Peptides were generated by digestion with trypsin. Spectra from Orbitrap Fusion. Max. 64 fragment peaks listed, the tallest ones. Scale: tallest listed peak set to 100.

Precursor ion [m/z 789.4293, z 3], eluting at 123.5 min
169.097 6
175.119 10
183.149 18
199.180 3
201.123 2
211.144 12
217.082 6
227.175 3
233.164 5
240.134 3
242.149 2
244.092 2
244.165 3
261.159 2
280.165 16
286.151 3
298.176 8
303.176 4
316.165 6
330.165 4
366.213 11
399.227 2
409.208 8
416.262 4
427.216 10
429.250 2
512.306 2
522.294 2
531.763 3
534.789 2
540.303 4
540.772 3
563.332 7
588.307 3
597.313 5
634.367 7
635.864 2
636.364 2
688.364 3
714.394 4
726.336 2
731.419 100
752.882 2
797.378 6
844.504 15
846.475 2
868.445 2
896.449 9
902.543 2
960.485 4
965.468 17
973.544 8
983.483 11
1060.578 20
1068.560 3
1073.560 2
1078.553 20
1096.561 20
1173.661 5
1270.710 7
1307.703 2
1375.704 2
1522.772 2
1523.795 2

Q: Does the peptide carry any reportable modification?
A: Negative.

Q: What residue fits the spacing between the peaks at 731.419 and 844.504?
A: Peak-to-peak difference 113.085; matches leucine or isoleucine (L/I), residue mass 113.084.

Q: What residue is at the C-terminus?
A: Arginine, R.

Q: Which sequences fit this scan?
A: IGSISSHDVSLPLSELPAFIQR
Match confidence: near certain, 99%

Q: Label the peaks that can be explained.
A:
  731.419 y6+
  1096.561 b11+
  1060.578 y9+
  1078.553 b11-H2O+
  183.149 int. LP-CO
  965.468 b10-H2O+
  280.165 int. SLP-H2O
  844.504 y7+
  211.144 int. LP
  983.483 b10+
  366.213 y6++
  175.119 y1+
  427.216 int. PLSE
  896.449 b9+
  973.544 y8+
  298.176 int. SLP
  634.367 y5+
  563.332 y4+
  1270.710 y11+
  169.097 int. PA
  316.165 int. PAF
  217.082 int. SE
  797.378 b8+
  1173.661 y10+
  597.313 b12++
  233.164 int. FI-CO
  540.303 int. PLSEL
  303.176 y2+
  416.262 y3+
  714.394 y6-NH3+
  330.165 int. LSE
  286.151 y2-NH3+
  688.364 b14-H2O++
  588.307 b12-H2O++
  240.134 b3-H2O+
  636.364 y11++ M+1
  1522.772 b15+
  201.123 int. SI
  752.882 b15-H2O++
  242.149 int. IQ
  635.864 y11++
  429.250 int. LPAF
  261.159 int. FI

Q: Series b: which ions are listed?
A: b8, b9, b10, b11, b12 and b15.

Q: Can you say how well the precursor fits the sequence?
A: The deviation from the calculated m/z of 789.4287 is +0.8 ppm.

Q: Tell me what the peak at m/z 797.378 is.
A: The ion observed at m/z 797.378 is b8+. It represents the first 8 residues (IGSISSHD), charge 1+.

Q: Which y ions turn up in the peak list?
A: y1, y2, y3, y4, y5, y6, y7, y8, y9, y10 and y11.